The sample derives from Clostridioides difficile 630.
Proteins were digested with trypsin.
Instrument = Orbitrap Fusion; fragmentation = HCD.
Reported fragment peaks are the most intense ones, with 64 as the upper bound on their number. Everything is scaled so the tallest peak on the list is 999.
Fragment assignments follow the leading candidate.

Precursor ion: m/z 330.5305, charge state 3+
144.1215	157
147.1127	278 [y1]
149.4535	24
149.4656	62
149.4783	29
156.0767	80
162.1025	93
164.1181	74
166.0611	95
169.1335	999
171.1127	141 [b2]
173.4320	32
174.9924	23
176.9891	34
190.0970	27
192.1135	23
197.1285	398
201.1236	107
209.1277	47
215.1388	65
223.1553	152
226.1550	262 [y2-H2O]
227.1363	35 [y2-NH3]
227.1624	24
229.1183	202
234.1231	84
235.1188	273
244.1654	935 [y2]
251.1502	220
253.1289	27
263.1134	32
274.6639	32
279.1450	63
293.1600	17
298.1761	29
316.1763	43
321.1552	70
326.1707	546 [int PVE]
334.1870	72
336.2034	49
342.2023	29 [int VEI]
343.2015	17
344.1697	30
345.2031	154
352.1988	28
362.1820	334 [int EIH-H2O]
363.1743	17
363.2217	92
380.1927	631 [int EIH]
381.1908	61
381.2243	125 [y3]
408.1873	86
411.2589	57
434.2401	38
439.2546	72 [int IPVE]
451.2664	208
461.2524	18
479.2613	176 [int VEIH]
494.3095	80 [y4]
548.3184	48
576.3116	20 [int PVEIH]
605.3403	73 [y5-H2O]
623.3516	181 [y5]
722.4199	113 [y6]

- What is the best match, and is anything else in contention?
  #1 GIPVEIHPK (99%)